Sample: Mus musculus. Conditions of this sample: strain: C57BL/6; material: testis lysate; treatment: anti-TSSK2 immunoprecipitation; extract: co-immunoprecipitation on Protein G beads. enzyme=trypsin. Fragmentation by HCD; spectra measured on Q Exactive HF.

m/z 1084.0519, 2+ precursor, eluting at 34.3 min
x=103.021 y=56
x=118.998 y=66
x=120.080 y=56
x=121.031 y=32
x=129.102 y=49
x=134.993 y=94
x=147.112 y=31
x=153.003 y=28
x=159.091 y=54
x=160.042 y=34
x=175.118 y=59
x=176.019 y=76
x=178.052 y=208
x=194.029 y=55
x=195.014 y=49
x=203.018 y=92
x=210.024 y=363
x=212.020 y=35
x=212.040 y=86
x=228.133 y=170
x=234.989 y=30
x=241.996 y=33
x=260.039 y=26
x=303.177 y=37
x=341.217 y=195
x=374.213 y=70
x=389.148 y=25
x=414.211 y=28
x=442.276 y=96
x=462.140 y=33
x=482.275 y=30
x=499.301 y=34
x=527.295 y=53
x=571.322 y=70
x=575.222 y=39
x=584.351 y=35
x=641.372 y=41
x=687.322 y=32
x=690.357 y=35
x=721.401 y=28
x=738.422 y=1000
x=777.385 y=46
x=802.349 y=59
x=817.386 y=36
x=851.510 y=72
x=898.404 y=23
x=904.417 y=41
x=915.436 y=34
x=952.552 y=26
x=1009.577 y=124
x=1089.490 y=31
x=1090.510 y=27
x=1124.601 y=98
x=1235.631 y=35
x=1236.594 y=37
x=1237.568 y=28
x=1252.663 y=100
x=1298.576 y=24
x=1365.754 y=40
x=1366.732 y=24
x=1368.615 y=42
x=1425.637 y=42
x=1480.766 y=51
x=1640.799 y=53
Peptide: INLWC(+57.02)DIQDGTIPGPIAQR - secure
Modified residues: carbamidomethylation on C5 | Molecular formula: C95H151N27O29S | Calculated monoisotopic mass: 2166.0892 Da | Mass error: +0.0 ppm | Intensity explained: 56% | Cleavages seen: 16 of 18 | From protein: Testicular spindle-associated protein SHCBP1L (Shcbp1l, Q3TTP0) | Protein's organism: Mus musculus
Peak annotations: 159.091 (immonium W) | 175.118 (y(1)) | 228.133 (b(2)) | 303.177 (y(2)) | 341.217 (b(3)) | 374.213 (y(3)) | 389.148 (int C(+57.02)DI) | 414.211 (int NLW) | 462.140 (int WC(+57.02)D) | 499.301 (a(4)) | 527.295 (b(4)) | 575.222 (int LWC(+57.02)D) | 584.351 (y(5)) | 641.372 (y(6)) | 687.322 (b(5)) | 721.401 (y(7)-NH3) | 738.422 (y(7)) | 802.349 (b(6)) | 851.510 (y(8)) | 898.404 (b(7)-NH3) | 915.436 (b(7)) | 952.552 (y(9)) | 1009.577 (y(10)) | 1124.601 (y(11)) | 1235.631 (y(12)-NH3) | 1252.663 (y(12)) | 1298.576 (b(11)-H2O) | 1365.754 (y(13)) | 1480.766 (y(14)) | 1640.799 (y(15))